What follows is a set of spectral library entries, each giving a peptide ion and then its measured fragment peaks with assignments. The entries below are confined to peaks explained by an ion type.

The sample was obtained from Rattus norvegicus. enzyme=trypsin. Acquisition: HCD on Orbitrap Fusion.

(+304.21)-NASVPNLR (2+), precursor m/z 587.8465
157.108 4 y1-H2O
158.092 19 y1-NH3
175.119 100 y1
271.176 21 y2-NH3
288.203 19 y2
305.215 13 intact tag
311.171 2 internal-VPN
325.187 39 internal-PNL
385.220 24 y3-NH3
391.263 6 a1
419.257 28 b1
462.300 7 a2
481.288 3 y4-H2O
482.272 100 y4-NH3
490.295 25 b2
499.299 73 y4
549.331 8 a3
559.316 23 b3-H2O
577.326 77 b3
578.842 6 precursor-H2O²⁺
581.341 7 y5-NH3
598.367 16 y5
648.400 26 a4
658.385 18 b4-H2O
676.395 67 b4
685.399 18 y6
756.437 21 y7
859.495 2 a6
887.491 14 b6
ID confidence: secure, 99%

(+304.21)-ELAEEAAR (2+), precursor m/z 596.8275
143.081 2 internal-AA
157.108 4 y1-H2O
158.092 23 y1-NH3
173.092 2 internal-AE-CO
175.119 100 y1
185.128 3 internal-LA
201.087 11 internal-AE
229.129 17 y2-NH3
241.082 3 internal-EE-H2O
246.156 11 y2
259.092 7 internal-EE
300.167 11 y3-NH3
305.214 8 intact tag
312.119 6 internal-AEE-H2O
314.171 5 internal-LAE
317.193 61 y3
330.129 9 internal-AEE
401.167 5 internal-AEEA
406.262 7 a1
428.225 2 y4-H2O
429.209 4 y4-NH3
434.257 34 b1
443.213 4 internal-LAEE
446.236 47 y4
519.346 3 a2
547.341 22 b2
558.250 2 y5-NH3
575.278 5 y5
587.822 2 precursor-H2O²⁺
590.383 3 a3
618.378 30 b3
629.289 3 y6-NH3
646.315 11 y6
719.426 5 a4
742.372 2 y7-NH3
747.420 39 b4
759.399 37 y7
848.467 4 a5
876.463 30 b5
919.505 2 a6
947.500 16 b6
ID confidence: secure, 99%

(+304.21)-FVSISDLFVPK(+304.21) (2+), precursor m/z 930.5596
120.081 9 immonium F
197.128 3 internal-VP
201.123 3 internal-SI
305.214 22 intact tag
316.150 4 internal-ISD
403.182 2 internal-SISD
424.288 10 a1
451.320 34 y1
452.283 31 b1
523.357 4 a2
548.372 100 y2
551.351 18 b2
620.372 3 b3-H2O
638.383 17 b3
647.440 8 y3
723.473 3 a4
733.459 3 b4-H2O
751.467 7 b4
794.506 5 y4
838.497 4 b5
953.525 32 b6
1066.609 17 b7
1185.684 4 a8
1213.678 16 b8
1312.745 6 b9
ID confidence: secure, 99%

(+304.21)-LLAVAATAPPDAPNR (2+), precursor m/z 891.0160
158.092 1 y1-NH3
173.092 2 internal-AT
175.119 7 y1
212.103 2 internal-PN
272.135 3 y2-NH3
305.215 15 intact tag
310.140 4 internal-PPD
369.188 7 y3-NH3
381.177 6 internal-APPD
386.215 8 y3
390.304 15 a1
418.299 40 b1
440.225 6 y4-NH3
457.252 100 y4
503.388 2 a2
531.383 25 b2
555.252 1 y5-NH3
572.279 1 y5
574.424 2 a3
592.273 2 internal-PPDAPN
602.420 31 b3
652.305 1 y6-NH3
669.331 2 y6
673.493 3 a4
701.488 17 b4
749.358 11 y7-NH3
766.384 17 y7
772.525 14 b5
820.393 1 y8-NH3
837.421 5 y8
843.562 8 b6
926.600 4 b7-H2O
938.469 6 y9
944.610 5 b7
997.636 6 b8-H2O
1009.505 9 y10
1015.647 3 b8
1080.543 14 y11
1179.611 8 y12
1250.648 11 y13
1363.732 13 y14
ID confidence: secure, 99%